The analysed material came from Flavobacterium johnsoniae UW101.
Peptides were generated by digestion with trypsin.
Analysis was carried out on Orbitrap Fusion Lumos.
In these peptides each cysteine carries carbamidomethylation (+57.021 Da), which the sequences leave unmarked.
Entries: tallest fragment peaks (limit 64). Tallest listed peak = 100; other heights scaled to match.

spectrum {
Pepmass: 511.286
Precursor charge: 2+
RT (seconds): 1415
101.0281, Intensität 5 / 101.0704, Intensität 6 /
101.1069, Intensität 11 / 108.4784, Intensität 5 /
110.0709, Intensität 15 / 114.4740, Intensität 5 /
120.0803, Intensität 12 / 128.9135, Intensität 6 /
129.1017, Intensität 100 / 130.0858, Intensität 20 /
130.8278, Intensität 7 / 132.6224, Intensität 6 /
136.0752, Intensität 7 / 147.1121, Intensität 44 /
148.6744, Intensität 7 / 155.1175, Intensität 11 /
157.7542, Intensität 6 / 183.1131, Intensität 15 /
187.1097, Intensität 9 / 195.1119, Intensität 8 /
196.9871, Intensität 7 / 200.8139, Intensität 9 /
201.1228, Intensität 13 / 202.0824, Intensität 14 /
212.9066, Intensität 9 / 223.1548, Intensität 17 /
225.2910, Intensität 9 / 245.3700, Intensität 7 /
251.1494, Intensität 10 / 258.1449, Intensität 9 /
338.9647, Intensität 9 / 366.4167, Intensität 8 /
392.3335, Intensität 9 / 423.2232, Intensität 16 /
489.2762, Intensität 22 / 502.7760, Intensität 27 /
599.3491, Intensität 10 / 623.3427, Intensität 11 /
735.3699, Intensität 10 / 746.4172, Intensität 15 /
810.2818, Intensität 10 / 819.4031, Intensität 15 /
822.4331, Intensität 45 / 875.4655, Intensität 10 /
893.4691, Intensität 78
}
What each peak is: {"y1-H2O": 129.1017, "y8": 893.4691, "y7": 822.4331, "y1": 147.1121, "precursor-NH3^2": 502.7760, "y1-NH3": 130.0858, "y3": 423.2232, "b7": 746.4172, "b2-NH3": 183.1131, "LS internal": 201.1228, "Imm-F": 120.0803, "y5": 623.3427, "a1": 101.1069, "b6": 599.3491, "b8": 875.4655, "y2-H2O": 258.1449, "Imm-Q": 101.0704}
Proposed sequence: KAAQLSFEK, 99%
Formula: C46H76N12O14 | Cleavages seen: 6 of 8 | Protein match: OsmC family protein (Fjoh_1495, A5FJU7) | Protein positions: 108-116 | Organism: Flavobacterium johnsoniae | Residues whose order the peaks leave open: A3-Q4, L5-S6